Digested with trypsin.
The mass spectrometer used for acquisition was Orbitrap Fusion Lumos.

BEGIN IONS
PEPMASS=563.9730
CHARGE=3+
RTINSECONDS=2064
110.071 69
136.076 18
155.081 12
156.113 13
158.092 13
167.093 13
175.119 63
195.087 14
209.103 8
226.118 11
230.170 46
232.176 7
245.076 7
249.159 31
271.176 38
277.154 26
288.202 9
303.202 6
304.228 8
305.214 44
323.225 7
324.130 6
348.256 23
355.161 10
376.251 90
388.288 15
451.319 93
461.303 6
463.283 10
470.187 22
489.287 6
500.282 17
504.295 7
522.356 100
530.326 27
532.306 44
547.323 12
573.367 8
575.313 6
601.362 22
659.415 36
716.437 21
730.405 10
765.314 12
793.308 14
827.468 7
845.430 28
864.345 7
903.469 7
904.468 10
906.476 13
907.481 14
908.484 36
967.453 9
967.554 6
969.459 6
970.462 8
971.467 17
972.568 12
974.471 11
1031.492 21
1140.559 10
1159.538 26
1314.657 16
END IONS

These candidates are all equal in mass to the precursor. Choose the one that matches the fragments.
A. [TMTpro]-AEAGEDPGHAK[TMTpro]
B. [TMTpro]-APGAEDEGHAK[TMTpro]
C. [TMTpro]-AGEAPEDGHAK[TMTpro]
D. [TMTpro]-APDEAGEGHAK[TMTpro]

Candidate B: [TMTpro]-APGAEDEGHAK[TMTpro]. Matched b and y ions stand at 8 for A, 12 for B, 9 for C and 9 for D.

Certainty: near certain
What each peak is:
y1 451.32
y2 522.36
y3 659.42
y4 716.44
y10 1314.66
b1 376.25
b3 530.33
b4 601.36
b5 730.41
b6 845.43
b7 974.47
b8 1031.49
y5-18 827.47
a1 348.26
a4 573.37
int. PG 155.08
int. GH-28 167.09
int. GH 195.09
int. HA 209.10
int. PGA 226.12
int. ED 245.08
int. EGH 324.13
int. PGAE 355.16
int. PGAED 470.19
imm(H) 110.07
whole tag 305.21